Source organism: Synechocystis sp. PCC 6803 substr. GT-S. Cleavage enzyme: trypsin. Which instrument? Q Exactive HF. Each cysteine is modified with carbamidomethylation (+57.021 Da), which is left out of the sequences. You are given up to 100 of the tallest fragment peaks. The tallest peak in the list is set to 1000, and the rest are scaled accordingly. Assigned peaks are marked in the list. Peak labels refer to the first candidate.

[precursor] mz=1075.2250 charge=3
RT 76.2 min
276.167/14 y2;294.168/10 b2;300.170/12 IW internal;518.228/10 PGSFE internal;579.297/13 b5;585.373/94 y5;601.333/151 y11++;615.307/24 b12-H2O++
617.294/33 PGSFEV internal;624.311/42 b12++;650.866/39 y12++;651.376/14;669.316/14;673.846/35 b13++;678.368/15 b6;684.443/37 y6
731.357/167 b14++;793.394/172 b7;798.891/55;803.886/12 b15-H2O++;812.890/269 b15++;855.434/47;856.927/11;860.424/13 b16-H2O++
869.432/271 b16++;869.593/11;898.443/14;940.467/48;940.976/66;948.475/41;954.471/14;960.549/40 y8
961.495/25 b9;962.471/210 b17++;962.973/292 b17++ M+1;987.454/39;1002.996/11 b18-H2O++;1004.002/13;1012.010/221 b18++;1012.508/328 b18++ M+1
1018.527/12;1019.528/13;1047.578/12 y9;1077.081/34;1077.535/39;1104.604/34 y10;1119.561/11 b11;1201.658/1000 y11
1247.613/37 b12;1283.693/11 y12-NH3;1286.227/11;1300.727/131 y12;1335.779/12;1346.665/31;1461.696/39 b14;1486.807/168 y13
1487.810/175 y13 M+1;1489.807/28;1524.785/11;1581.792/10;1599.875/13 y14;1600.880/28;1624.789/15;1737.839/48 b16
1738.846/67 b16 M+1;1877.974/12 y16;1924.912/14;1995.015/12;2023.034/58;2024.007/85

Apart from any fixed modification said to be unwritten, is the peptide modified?
No reportable modification.

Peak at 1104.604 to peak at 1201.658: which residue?
A residue mass of 97.053, that of proline (P), matches the observed gap of 97.054.

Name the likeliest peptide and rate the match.
RHGIDVDPAGTQVDYIWVPGSFEVPLVTR
ID confidence: very strong, 99%
Other candidates: none

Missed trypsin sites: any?
1, namely after R1.

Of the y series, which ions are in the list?
y2, y5, y6, y8, y9, y10, y11, y12, y13, y14 and y16.

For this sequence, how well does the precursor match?
Referenced to the computed m/z of 1075.2227, the error is +2.2 ppm.